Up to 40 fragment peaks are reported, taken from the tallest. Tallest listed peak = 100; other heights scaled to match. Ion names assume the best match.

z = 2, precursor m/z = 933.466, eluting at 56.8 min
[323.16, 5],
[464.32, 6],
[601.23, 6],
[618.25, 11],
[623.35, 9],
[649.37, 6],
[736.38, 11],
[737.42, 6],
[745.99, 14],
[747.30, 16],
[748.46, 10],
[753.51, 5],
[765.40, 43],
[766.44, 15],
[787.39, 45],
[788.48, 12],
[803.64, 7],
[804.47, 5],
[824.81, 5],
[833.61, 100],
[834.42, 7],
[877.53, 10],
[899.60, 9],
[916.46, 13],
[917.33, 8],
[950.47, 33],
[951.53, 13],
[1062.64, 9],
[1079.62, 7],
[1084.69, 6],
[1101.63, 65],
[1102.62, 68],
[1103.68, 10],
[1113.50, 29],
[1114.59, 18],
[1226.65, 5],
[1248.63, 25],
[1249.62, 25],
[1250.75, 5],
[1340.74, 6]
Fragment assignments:
* 787.39 = y7
* 950.47 = y8
* 1113.50 = y9
* 1226.65 = y10
* 1340.74 = y11
* 833.61 = y14^2+
* 753.51 = b7
* 916.46 = b8
* 1079.62 = b9
* 623.35 = b6-NH3
* 736.38 = b7-NH3
* 899.60 = b8-NH3
* 1062.64 = b9-NH3
* 737.42 = b7-NH3 isotope
* 788.48 = y7 isotope
* 917.33 = b8 isotope
* 951.53 = y8 isotope
* 1114.59 = y9 isotope
Sequence: LSPLDNLYYPVEEN[Deamidated]AK
ID confidence: probable
Mods: deamidation on N14; Elemental formula: C85H128N18O29; Calculated monoisotopic mass: 1864.9095 Da; Explained intensity: 48%; Source protein: Uncharacterized protein (Tb09.160.3800, Q38F25); Location: 199-214; Measured neutral mass: 1864.917 Da; Order not shown by the fragments: L1-S2, P3-D5, P10-K16

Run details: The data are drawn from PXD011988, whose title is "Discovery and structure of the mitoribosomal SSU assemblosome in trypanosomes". Biological source: Trypanosoma brucei brucei TREU927. Sample details: strain: TREU927; material: affinity-purified mitoribosomal small subunit assembly intermediate. Digestion: trypsin. Spectrometer: LTQ Orbitrap Elite. Fragment m/z values are accurate only to about 0.5.